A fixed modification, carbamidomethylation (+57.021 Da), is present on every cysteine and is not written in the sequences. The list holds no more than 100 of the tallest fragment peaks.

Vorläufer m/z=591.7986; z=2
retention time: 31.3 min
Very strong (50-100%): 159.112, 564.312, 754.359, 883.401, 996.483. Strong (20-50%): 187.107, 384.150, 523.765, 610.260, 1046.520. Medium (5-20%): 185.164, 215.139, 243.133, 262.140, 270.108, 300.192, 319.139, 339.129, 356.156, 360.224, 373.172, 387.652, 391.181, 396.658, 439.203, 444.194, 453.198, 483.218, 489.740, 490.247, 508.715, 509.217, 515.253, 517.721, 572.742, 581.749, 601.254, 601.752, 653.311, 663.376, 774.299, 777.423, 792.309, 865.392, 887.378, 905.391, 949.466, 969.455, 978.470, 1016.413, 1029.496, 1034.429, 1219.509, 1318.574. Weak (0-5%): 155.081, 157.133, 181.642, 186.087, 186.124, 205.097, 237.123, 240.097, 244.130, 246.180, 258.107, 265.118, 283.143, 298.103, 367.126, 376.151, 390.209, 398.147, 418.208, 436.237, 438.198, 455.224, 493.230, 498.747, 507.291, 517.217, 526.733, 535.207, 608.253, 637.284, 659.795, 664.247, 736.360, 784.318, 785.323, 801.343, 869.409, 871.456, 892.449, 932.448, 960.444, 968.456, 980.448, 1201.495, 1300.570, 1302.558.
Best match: SVLETYVEDK
ID confidence: firm, 99%
Could also be: -
PTMs: none; Theoretical neutral mass: 1181.5816 Da; Precursor error: +0.9 ppm; Share of listed intensity explained: 45%; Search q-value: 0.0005; Source protein: Protein FMP42 (FMP42, Q04991); Location: 269-278; Neutral mass: 1181.583 Da; Order not fixed by the main ion series: S1-V2, D9-K10
Peak labels: 262.14 is y2, 391.18 is y3, 490.25 is y4, 653.31 is y5, 754.36 is y6, 883.40 is y7, 996.48 is y8, 498.75 is y8²⁺, 187.11 is b2, 300.19 is b3, 244.13 is y2-H2O, 373.17 is y3-H2O, 865.39 is y7-H2O, 978.47 is y8-H2O, 489.74 is y8-H2O²⁺, 159.11 is a2, 215.14 is LE-CO internal, 237.12 is TY-CO internal, 243.13 is LE internal, 265.12 is TY internal, 493.23 is ETYV internal

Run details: Sample organism: Saccharomyces cerevisiae. The sample: strain: BY4741; material: isolated vacuoles; genotype: vps35 deletion; time: stationary phase. Protein digestion was performed with trypsin. Instrument: Orbitrap Eclipse (fragmentation by HCD).